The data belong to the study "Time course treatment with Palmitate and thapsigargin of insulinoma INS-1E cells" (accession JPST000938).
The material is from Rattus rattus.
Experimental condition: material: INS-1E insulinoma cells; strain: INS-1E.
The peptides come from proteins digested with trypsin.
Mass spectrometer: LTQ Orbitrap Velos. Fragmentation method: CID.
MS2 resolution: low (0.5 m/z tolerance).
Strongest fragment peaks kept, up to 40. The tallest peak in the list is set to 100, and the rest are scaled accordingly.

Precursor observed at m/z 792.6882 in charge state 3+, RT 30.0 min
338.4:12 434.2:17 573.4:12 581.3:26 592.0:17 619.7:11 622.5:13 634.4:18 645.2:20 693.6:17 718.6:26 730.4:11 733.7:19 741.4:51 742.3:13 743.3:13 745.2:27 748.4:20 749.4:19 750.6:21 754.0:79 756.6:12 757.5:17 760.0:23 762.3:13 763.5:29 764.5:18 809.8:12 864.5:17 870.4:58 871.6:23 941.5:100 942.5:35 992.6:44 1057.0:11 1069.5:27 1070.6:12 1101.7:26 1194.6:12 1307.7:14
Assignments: y2 (338.4) | y4 (581.3) | y5 (741.4) | y6 (870.4) | y7 (941.5) | y8 (1069.5) | y9 2+ (592.0) | b1 (434.2) | b3 (634.4) | b4 (763.5) | b5 (864.5) | b6 (992.6) | b8 (1194.6) | b9 (1307.7) | b10 2+ (718.6) | b11 2+ (754.0) | b16 2+ (1101.7) | b11-H2O 2+ (745.2) | y5 iso1 (742.3) | b4 iso1 (764.5) | y6 iso1 (871.6) | y7 iso1 (942.5) | y8 iso1 (1070.6)
Best candidate: (+304.21)-EAEETQN(+0.98)SLQAEC(+57.02)DQYR
ID confidence: strong
Mods: an iTRAQ 8-plex tag on the N-terminus, deamidation on N7 and carbamidomethylation on C13 | Elemental formula: C89[13C]7H150N27[15N]O40S | Error: -2.6 ppm | Explained intensity: 73% | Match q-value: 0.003 | Observed mass: 2375.043 Da | Residues the ladder does not order: A2-E3, N7-S8, D14-Q15